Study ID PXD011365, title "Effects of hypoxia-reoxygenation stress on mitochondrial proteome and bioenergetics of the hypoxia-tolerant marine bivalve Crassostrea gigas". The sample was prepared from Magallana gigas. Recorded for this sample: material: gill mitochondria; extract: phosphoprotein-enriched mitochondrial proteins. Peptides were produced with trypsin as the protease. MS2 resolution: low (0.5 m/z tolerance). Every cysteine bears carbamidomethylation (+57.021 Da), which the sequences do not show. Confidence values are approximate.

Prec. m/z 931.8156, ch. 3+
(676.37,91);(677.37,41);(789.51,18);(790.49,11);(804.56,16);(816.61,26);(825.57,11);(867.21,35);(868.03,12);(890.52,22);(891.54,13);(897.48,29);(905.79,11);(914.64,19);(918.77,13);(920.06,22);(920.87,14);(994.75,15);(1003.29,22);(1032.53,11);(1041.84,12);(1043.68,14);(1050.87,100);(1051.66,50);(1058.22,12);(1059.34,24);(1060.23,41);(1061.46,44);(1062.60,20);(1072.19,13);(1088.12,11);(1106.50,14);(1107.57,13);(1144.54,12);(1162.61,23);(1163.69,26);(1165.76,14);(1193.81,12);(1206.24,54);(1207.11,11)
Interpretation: LGYISVVDTLTPVTEVSETLPSTEDK
P(correct): 60%
Annotated peaks: 676.37 = y6, 789.51 = y7, 890.52 = y8, 1106.50 = y10, 816.61 = y15++, 867.21 = y16++, 1061.46 = b10, 1162.61 = b11, 1003.29 = b19++, 1050.87 = b20-H2O++, 677.37 = y6 13C, 790.49 = y7 13C, 891.54 = y8 13C, 1062.60 = b10 13C